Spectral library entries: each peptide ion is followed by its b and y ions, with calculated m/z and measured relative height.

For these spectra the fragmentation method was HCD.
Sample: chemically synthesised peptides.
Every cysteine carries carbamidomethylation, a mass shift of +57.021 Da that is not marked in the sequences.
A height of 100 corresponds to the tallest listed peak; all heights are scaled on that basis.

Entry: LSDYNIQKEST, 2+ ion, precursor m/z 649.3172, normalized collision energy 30
120.066	61.0 y1
201.123	83.0 b2
207.098	59.0 y2
316.150	99.0 b3
464.235	78.0 y4
592.294	100.0 y5
593.257	30.0 b5
705.378	49.0 y6
706.341	56.0 b6
819.421	72.0 y7
834.399	32.0 b7
982.484	41.0 y8
1091.537	40.0 b9
1097.511	65.0 y9
1184.543	70.0 y10

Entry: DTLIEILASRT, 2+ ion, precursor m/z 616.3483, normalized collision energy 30
217.082	13.0 b2
276.167	6.0 y2
330.166	27.0 b3
363.199	11.0 y3
434.236	30.0 y4
443.250	12.0 b4
547.320	31.0 y5
572.293	11.0 b5
660.404	26.0 y6
685.377	7.0 b6
789.446	100.0 y7
798.461	1.0 b7
902.531	29.0 y8
1015.615	5.0 y9
1112.631	2.0 b10

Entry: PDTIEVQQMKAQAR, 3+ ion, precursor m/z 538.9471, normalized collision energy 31
175.119	10.0 y1
213.087	68.0 b2
246.156	7.0 y2
287.177	6.0 y5^2
314.135	41.0 b3
352.697	3.0 y6^2
374.215	12.0 y3
416.727	4.0 y7^2
427.219	6.0 b4
445.252	41.0 y4
480.756	16.0 y8^2
530.290	52.0 y9^2
556.261	20.0 b5
573.347	39.0 y5
585.795	21.0 b10^2
594.811	90.0 y10^2
651.353	53.0 y11^2
655.330	10.0 b6
701.877	100.0 y12^2
704.387	36.0 y6
759.391	95.0 y13^2
783.388	4.0 b7
832.446	37.0 y7
911.447	3.0 b8
960.504	32.0 y8
1059.573	12.0 y9
1188.615	13.0 y10

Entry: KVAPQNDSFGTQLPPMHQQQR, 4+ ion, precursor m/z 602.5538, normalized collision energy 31
175.119	4.0 y1
228.171	1.0 b2
299.208	15.0 b3
341.171	4.0 y8^3
348.680	3.0 y5^2
420.714	2.0 b8^2
431.236	2.0 y3
462.727	13.0 y7^2
511.253	100.0 y8^2
524.319	5.0 b5
559.295	8.0 y4
567.795	16.0 y9^2
573.283	3.0 b11^2
682.349	3.0 y11^2
696.354	6.0 y5
702.346	7.0 b19^3
710.859	8.0 y12^2
753.389	5.0 b7
784.394	3.0 y13^2
827.394	3.0 y6
827.910	3.0 y14^2
840.421	10.0 b8
924.447	14.0 y7
987.489	3.0 b9
1021.500	27.0 y8
1044.511	2.0 b10
1134.584	2.0 y9

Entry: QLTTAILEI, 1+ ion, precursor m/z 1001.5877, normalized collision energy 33
242.150	89.1 b2
261.145	6.2 y2
343.198	48.4 b3
374.229	7.8 y3
444.245	14.1 b4
515.282	100.0 b5
628.366	48.4 b6
741.451	9.4 b7
870.493	4.7 b8

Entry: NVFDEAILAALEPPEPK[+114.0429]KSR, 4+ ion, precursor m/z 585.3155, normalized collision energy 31
214.119	8.0 b2
351.533	2.0 y8^3
361.187	2.0 b3
365.222	2.0 y5^2
476.214	1.0 b4
478.270	6.0 y7^2
526.796	100.0 y8^2
591.317	9.0 y9^2
605.257	3.0 b5
647.859	13.0 y10^2
676.294	14.0 b6
683.378	30.0 y11^2
718.896	38.0 y12^2
729.437	5.0 y5
775.438	19.0 y13^2
789.378	12.0 b7
831.981	4.0 y14^2
867.499	2.0 y15^2
902.462	3.0 b8
932.020	2.0 y16^2
955.532	5.0 y7
973.499	2.0 b9
989.534	2.0 y17^2
1044.536	2.0 b10
1052.585	15.0 y8
1181.627	1.0 y9

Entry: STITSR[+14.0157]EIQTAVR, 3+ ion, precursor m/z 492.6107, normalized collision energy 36
175.119	20.0 y1
189.087	15.0 b2
274.187	1.0 y2
345.224	5.0 y3
446.272	11.0 y4
493.791	2.0 y8^2
537.307	22.0 y9^2
574.331	14.0 y5
587.831	100.0 y10^2
644.373	75.0 y11^2
687.415	8.0 y6
694.896	4.0 y12^2
789.410	4.0 b7
816.457	10.0 y7

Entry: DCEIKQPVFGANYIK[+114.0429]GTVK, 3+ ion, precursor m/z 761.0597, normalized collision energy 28
147.113	35.0 y1
246.181	11.0 y2
276.065	39.0 b2
387.676	11.0 b6^2
404.250	45.0 y4
405.107	58.0 b3
436.203	40.0 b7^2
461.771	19.0 y7^2
485.737	19.0 b8^2
518.192	30.0 b4
559.271	12.0 b9^2
582.822	19.0 y10^2
587.782	16.0 b10^2
646.286	13.0 b5
646.388	88.0 y5
656.356	24.0 y11^2
754.417	24.0 y13^2
759.472	90.0 y6
761.853	32.0 b13^2
774.345	100.0 b6
882.494	19.0 y15^2
922.536	56.0 y7
939.036	15.0 y16^2
970.466	84.0 b8
1003.557	15.0 y17^2
1036.579	67.0 y8
1107.616	23.0 y9
1117.535	29.0 b9
1164.637	73.0 y10
1174.556	20.0 b10
1311.706	69.0 y11

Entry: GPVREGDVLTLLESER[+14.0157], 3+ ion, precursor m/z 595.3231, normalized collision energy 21
189.135	3.0 y1
318.177	7.0 y2
324.172	10.0 y5^2
380.714	13.0 y6^2
405.209	32.0 y3
405.709	8.0 b8^2
410.251	3.0 b4
431.237	19.0 y7^2
462.251	27.0 b9^2
487.779	7.0 y8^2
512.775	42.0 b10^2
534.252	96.0 y4
569.317	62.0 b11^2
594.827	8.0 y10^2
625.859	36.0 b12^2
647.336	100.0 y5
690.380	14.0 b13^2
733.896	4.0 b14^2
760.420	32.0 y6
810.410	21.0 b8
861.468	40.0 y7
923.495	24.0 b9
974.552	3.0 y8
1024.542	18.0 b10
1137.626	13.0 b11

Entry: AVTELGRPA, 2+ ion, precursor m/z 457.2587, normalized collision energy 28
171.113	36.0 b2
187.108	12.0 y2
272.160	11.0 b3
343.209	5.0 y3
372.206	26.0 y7^2
400.230	53.0 y4
401.203	5.0 b4
412.735	8.0 b8^2
421.740	2.0 y8^2
513.314	73.0 y5
642.357	33.0 y6
727.410	8.0 b7
743.405	100.0 y7

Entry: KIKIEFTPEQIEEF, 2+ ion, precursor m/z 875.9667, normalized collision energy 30
166.086	72.0 y1
242.186	18.0 b2
295.129	19.0 y2
370.281	12.0 b3
424.171	14.0 y3
483.365	14.0 b4
537.255	5.0 y4
543.813	13.0 b9^2
607.843	84.0 b10^2
612.408	19.0 b5
664.385	41.0 b11^2
665.314	7.0 y5
728.906	50.0 b12^2
759.476	32.0 b6
793.427	37.0 b13^2
860.524	100.0 b7
891.409	34.0 y7
957.577	5.0 b8
992.457	9.0 y8
1086.619	32.0 b9
1214.678	44.0 b10
1327.762	29.0 b11
1456.805	9.0 b12

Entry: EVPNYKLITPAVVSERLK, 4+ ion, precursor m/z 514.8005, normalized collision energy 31
147.113	20.8 y1
229.118	12.5 b2
260.197	19.4 y2
316.690	4.2 y5^2
333.538	20.8 y9^3
366.224	15.3 y6^2
367.221	6.9 y10^3
415.758	15.3 y7^2
451.277	8.3 y8^2
485.308	1.4 y13^3
499.803	100.0 y9^2
539.663	1.4 y14^3
545.341	8.3 y4
550.327	40.3 y10^2
577.677	13.9 y15^3
606.869	8.3 y11^2
610.028	81.9 y16^3
632.373	59.7 y5
663.411	9.7 y12^2
727.459	6.9 y13^2
731.441	44.4 y6
808.990	4.2 y14^2
830.509	22.2 y7
866.012	2.8 y15^2
901.547	9.7 y8
998.599	13.9 y9
1099.647	2.8 y10